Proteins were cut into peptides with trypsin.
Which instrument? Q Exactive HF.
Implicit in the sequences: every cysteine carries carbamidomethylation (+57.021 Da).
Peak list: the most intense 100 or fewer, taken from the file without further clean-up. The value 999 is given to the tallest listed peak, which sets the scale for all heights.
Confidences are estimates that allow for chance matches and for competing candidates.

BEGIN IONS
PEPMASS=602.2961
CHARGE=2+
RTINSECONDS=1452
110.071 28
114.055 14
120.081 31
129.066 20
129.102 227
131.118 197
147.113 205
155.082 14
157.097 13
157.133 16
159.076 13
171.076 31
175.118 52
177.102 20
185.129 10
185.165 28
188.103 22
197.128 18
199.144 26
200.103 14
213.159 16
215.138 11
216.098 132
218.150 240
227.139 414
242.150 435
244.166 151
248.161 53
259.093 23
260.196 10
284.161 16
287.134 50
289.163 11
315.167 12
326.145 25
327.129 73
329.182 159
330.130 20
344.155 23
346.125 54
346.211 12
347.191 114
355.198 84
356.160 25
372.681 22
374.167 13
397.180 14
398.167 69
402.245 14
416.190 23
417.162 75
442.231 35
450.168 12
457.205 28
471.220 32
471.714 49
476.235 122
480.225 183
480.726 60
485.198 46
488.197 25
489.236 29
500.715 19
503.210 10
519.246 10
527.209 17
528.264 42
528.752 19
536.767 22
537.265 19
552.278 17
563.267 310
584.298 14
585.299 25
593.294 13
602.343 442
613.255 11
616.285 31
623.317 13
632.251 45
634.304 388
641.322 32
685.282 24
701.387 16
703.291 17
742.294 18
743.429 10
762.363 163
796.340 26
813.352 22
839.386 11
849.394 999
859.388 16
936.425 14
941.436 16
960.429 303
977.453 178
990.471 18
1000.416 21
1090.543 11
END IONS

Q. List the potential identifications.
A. [Acetyl]-ALQSQASEEAK (prob. 0.99)

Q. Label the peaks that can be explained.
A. b1 (114.055), y1-H2O (129.102), y1 (147.113), int. AS (159.076), int. QS-CO (188.103), a2 (199.144), int. QA (200.103), int. QS (216.098), y2 (218.150), b2 (227.139), int. LQ (242.150), int. EE (259.093), int. SQA (287.134), int. QSQ-H2O (326.145), y3-H2O (329.182), int. EEA (330.130), int. QSQ (344.155), int. SEE (346.125), y3 (347.191), b3 (355.198), y7-H2O^2+ (372.681), int. SQAS (374.167), int. ASEE (417.162), b4 (442.231), y4 (476.235), y9-H2O^2+ (480.225), y9-H2O^2+ isotope (480.726), y10-H2O^2+ (536.767), y10-H2O^2+ isotope (537.265), b5-H2O (552.278), y5 (563.267), p-H2O^2+ (593.294), b6-H2O (623.317), y6 (634.304), b6 (641.322), y7 (762.363), b8-H2O (839.386), y8 (849.394), y9-NH3 (960.429), y9 (977.453), y10 (1090.543)